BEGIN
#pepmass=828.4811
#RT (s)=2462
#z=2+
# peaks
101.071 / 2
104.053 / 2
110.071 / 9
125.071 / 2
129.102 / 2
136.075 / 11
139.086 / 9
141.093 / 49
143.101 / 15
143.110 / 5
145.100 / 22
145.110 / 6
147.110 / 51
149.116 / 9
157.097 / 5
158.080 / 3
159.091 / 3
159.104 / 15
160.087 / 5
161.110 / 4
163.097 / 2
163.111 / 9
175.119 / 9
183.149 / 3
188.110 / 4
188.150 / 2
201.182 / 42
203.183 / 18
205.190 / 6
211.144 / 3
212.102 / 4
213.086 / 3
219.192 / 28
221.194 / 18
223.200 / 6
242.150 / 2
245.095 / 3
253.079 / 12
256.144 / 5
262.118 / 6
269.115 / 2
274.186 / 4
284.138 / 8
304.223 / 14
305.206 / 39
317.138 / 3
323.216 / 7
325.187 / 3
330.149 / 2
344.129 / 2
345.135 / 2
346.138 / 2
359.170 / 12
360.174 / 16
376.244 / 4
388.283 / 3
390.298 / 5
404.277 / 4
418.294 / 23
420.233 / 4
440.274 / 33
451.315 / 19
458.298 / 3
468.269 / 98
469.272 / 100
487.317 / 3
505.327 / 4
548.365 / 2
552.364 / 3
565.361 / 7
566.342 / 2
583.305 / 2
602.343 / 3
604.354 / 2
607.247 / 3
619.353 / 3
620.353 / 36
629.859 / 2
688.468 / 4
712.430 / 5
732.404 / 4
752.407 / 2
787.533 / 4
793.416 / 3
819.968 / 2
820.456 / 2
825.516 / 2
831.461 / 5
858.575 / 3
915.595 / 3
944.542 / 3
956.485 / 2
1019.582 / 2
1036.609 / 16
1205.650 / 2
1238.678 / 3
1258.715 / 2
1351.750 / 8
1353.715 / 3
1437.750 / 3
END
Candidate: [+304.2054]-LSDPNLFNK[+304.2054]
Reliability: 90%
Modifications: an iTRAQ 8-plex tag on the N-terminus and an iTRAQ 8-plex tag on K9; Calculated monoisotopic mass: 1654.9504 Da; Intensity explained: 14%; Backbone bonds with an ion: 7 of 8; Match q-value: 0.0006; Source protein: Innexin (inx, A0A423SFV4); Organism: Penaeus vannamei; Measured neutral mass: 1654.948 Da
Peak assignments:
mz,ion
390.30,a1
418.29,b1
451.32,y1
487.32,b2-18
505.33,b2
565.36,y2
602.34,b3-18
620.35,b3
712.43,y3
819.97,parent-17^2
825.52,y4
831.46,b5
944.54,b6
1019.58,y6-17
1036.61,y6
1205.65,b8
1238.68,y8

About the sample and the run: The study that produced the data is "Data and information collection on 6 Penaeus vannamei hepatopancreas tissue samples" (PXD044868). The biological source of the sample is Penaeus vannamei. Experimental condition: material: hepatopancreas; treatment: white spot syndrome virus infection; time: 12 h post infection. Protease used: trypsin. Instrument: Q Exactive HF.